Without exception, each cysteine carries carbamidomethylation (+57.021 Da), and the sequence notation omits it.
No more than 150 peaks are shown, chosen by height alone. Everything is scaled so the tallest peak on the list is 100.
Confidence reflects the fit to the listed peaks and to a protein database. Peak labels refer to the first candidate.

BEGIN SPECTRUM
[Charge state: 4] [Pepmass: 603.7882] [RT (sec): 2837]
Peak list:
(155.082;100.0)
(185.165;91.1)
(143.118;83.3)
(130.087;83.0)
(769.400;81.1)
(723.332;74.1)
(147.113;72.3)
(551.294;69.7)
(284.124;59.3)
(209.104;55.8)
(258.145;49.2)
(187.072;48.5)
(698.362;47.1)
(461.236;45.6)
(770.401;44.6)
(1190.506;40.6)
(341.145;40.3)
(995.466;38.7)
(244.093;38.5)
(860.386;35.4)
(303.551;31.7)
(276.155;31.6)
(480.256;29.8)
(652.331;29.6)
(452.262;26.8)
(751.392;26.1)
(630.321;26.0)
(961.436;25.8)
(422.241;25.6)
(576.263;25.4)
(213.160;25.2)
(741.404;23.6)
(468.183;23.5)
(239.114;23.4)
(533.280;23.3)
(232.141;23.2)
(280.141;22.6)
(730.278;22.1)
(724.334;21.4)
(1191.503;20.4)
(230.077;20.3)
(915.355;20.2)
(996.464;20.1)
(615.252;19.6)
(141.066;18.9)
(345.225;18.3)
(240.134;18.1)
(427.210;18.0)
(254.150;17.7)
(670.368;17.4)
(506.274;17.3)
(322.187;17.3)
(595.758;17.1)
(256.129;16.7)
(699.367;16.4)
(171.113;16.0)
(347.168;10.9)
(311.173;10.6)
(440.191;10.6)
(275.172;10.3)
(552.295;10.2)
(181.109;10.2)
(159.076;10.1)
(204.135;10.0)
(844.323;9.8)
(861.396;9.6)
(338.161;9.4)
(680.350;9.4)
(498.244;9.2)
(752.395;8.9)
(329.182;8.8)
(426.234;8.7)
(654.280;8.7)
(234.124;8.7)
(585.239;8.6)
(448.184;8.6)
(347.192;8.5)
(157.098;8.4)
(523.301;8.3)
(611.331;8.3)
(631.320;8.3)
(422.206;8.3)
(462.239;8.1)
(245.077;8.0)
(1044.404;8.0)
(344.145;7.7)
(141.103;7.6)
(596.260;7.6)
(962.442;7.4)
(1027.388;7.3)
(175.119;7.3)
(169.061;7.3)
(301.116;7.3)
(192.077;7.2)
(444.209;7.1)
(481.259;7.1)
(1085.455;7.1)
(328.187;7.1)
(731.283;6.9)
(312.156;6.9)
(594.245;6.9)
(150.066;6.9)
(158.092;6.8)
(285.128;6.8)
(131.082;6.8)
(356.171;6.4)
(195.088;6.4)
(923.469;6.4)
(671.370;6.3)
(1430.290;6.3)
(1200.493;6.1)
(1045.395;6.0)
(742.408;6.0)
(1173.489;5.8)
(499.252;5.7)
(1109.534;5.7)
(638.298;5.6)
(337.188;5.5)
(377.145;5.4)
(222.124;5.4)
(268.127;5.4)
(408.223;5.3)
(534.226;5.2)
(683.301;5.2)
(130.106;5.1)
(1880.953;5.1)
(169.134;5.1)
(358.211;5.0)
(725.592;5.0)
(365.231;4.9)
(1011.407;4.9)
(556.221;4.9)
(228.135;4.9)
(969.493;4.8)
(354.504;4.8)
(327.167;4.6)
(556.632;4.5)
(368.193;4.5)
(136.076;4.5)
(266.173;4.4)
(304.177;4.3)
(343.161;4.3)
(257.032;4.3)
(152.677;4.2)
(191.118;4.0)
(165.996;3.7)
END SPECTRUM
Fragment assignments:
ion	m/z
y1	147.113
y2	276.155
y3	347.192
y4	461.236
y5	576.263
y6	723.332
y7	860.386
y8	961.436
y11	1190.506
y11++	595.758
b2	159.076
b5	480.256
b6	551.294
b7	698.362
b8	769.400
b10	923.469
b12	1109.534
y1-NH3	130.087
y2-H2O	258.145
y3-H2O	329.182
y4-NH3	444.209
y11-NH3	1173.489
b2-H2O	141.066
b3-H2O	254.150
b6-H2O	533.280
b7-H2O	680.350
b8-H2O	751.392
a2	131.082
a5	452.262
a6	523.301
a7	670.368
a8	741.404
int GLG	228.135
int GGD	230.077
int GEG	244.093
int AHA	280.141
int PGE	284.124
int DNA	301.116
int LAH	322.187
int PGEG	341.145
int LGGD	343.161
int HAF	356.171
int FDN	377.145
int AHAF	427.210
int FDNA	448.184
int PGE 13C	285.128
y4 13C	462.239
b5 13C	481.259
b6 13C	552.295
y11++ 13C	596.260
a7 13C	671.370
b7 13C	699.367
y6 13C	724.334
a8 13C	742.408
b8-H2O 13C	752.395
b8 13C	770.401
y7 13C	861.396
y8 13C	962.442
y11 13C	1191.503
Match: GTLAHAFAPGEGLGGDTHFDNAEK (0.99)
Mods: none
Theoretical neutral mass: 2411.1142 Da
Share of listed intensity explained: 53%
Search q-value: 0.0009
Source protein: Matrix metallopeptidase 20 (MMP20, F7BFH0)
Location: 187-210
Species: Equus caballus
Order taken from the database: G1-T2, L3-H5, P9-G10, E11-G12, G14-D16

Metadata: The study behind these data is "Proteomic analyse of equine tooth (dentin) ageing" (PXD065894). The sample was taken from Equus caballus. The sample: material: dentin. Digestion of the proteins employed trypsin. The measurements were made on Q Exactive HF.